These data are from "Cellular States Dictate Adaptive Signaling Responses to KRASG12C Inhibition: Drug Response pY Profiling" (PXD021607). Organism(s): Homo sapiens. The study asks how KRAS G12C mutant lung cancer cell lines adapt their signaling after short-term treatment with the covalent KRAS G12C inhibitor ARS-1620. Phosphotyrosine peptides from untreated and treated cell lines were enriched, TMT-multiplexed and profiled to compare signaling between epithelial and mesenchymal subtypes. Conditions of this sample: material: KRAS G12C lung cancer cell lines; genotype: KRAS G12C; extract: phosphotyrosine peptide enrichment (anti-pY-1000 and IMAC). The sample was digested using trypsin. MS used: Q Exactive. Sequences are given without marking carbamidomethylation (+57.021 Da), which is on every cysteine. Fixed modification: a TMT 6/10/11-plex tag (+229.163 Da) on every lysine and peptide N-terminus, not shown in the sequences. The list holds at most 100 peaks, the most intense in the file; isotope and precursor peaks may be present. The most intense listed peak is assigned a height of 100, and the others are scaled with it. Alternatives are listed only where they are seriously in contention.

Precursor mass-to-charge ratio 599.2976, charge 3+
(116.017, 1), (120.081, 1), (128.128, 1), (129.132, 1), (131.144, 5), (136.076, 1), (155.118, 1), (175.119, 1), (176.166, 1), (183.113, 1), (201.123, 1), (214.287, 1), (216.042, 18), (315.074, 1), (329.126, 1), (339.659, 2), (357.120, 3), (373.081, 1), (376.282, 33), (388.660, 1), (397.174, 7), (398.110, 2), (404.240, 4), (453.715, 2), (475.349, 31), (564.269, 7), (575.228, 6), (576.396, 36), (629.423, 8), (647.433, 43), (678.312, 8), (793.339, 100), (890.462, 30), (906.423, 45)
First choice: SSCNDLY(+79.97)ATVK
P(correct): 99%
PTMs: phosphorylation on Y7
Formula: C68[13C]8H125N16[15N]2O27PS
Mass error: +4.5 ppm
Explained intensity: 93%
Cleavages seen: 9 of 10
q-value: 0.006
Protein: Phosphoprotein associated with glycosphingolipid-enriched microdomains 1 (PAG1, Q9NWQ8)
Taxon: Homo sapiens
Order taken from the database: S1-S2
Peak identities:
- reporter, 128.128
- reporter, 129.132
- reporter, 131.144
- imm. Y, 136.076
- int(TV-H2O), 183.113
- int(TV), 201.123
- imm. Y(ph), 216.042
- int(Y(+79.97)A), 315.074
- y1, 376.282
- b2, 404.240
- y2, 475.349
- b3, 564.269
- y3, 576.396
- y4-H2O, 629.423
- y4, 647.433
- b4, 678.312
- b5, 793.339
- y5, 890.462
- b6, 906.423